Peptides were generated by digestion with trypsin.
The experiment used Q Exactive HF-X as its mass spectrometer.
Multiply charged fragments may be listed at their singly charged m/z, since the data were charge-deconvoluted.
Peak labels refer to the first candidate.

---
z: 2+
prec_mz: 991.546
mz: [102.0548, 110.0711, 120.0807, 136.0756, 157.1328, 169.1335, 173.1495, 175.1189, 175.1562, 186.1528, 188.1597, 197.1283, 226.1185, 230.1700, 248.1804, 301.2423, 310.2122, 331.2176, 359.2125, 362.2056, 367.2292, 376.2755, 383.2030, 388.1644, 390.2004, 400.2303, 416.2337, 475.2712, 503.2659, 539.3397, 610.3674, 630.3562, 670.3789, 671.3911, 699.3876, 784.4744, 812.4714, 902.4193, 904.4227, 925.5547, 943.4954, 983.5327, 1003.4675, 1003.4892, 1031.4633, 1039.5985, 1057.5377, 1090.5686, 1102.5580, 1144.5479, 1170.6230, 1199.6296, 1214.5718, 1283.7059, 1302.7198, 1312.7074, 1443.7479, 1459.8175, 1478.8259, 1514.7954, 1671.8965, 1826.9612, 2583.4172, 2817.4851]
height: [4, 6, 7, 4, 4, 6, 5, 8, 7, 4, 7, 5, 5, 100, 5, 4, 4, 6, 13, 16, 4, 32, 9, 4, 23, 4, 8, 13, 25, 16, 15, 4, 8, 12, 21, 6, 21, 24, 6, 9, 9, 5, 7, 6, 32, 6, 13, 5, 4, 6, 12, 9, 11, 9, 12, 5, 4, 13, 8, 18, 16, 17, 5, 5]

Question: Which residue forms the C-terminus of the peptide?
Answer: Lysine, written K.

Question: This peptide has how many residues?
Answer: Length: 13 residues.

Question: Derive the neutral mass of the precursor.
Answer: A neutral mass of 1981.077 Da follows from (m/z − 1.00728) × 2.

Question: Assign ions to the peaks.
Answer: 102.0548 = imm(E), 136.0756 = imm(Y), 230.1700 = cleaved tag, 310.2122 = internal-PVL, 331.2176 = a1, 359.2125 = b1, 376.2755 = y1, 388.1644 = internal-LNC(cam), 416.2337 = b2, 475.2712 = a3, 503.2659 = b3, 539.3397 = y2, 670.3789 = y3, 671.3911 = a5, 699.3876 = b5, 784.4744 = a6, 812.4714 = b6, 925.5547 = b7, 943.4954 = y5, 1039.5985 = b8, 1057.5377 = y6, 1170.6230 = y7, 1199.6296 = b9, 1283.7059 = y8, 1312.7074 = b10, 1443.7479 = b11

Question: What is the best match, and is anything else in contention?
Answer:
#1 (tmt)-EGSPVLLNC(cam)LMYK(tmt) (0.99)